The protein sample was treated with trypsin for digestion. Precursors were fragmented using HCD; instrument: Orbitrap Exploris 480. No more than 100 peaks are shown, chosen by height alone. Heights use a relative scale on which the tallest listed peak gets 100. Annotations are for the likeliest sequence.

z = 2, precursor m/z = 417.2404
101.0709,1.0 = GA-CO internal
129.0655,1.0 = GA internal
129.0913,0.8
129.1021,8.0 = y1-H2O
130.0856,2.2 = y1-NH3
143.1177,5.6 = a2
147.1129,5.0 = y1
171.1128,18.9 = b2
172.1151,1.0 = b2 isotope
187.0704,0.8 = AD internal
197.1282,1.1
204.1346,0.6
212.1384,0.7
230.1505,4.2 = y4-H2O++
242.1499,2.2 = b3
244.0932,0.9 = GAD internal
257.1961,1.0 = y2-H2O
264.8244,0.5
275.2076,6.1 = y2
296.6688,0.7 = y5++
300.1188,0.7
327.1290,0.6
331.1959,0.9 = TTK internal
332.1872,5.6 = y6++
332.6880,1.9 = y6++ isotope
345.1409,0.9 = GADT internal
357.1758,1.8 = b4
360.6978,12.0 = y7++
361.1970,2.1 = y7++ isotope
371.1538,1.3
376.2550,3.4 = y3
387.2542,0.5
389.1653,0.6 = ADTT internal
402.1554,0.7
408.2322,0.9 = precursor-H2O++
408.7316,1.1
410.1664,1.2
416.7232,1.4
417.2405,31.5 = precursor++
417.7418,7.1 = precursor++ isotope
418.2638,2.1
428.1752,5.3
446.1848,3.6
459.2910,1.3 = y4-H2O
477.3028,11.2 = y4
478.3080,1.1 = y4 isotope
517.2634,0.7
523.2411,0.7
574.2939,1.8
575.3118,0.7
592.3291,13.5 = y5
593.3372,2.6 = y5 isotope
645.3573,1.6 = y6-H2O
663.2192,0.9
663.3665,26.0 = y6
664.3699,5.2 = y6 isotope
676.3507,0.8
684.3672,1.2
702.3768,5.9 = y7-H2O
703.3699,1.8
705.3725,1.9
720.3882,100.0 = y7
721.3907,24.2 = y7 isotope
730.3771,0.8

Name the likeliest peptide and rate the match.
LGADTTKK (very high, 99%)